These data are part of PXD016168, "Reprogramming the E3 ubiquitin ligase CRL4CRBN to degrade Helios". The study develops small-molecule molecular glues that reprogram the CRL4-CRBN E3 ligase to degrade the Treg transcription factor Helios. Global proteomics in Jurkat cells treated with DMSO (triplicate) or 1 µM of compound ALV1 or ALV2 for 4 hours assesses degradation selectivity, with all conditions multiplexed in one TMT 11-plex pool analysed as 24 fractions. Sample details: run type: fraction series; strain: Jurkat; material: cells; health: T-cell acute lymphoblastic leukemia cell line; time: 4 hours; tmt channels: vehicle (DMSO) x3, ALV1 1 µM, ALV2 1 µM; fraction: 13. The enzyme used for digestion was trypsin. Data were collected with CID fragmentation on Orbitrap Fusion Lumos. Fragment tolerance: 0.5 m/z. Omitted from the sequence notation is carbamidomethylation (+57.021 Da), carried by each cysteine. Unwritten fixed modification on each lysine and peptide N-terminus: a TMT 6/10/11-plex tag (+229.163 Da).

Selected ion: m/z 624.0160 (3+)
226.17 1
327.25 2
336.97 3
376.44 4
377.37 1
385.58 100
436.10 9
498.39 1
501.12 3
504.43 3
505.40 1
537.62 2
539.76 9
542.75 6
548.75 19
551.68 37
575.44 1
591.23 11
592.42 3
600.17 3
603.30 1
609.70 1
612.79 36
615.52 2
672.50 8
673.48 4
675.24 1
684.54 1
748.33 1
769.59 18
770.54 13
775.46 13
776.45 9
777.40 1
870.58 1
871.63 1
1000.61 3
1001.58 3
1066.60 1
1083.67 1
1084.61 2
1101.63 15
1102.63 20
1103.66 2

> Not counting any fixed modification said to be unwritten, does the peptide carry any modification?
No modifications to list.

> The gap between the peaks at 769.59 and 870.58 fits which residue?
Subtraction gives 100.99, which matches the residue mass of threonine (T) (101.05).

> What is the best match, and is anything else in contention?
  ELSSEPQTPPAQK, 0.99

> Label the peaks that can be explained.
336.97,y4^2+
376.44,y1
377.37,y1 isotope
385.58,y5^2+
436.10,y6^2+
501.12,b7^2+
504.43,y2
505.40,y2 isotope
539.76,y8-H2O^2+ or y8-NH3^2+
548.75,y8^2+
551.68,b8^2+
600.17,b9^2+
612.79,y9^2+
672.50,y4
673.48,y4 isotope
769.59,y5
775.46,b5
870.58,y6
1000.61,b7
1101.63,b8

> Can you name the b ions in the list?
b5, b7, b8 and b9.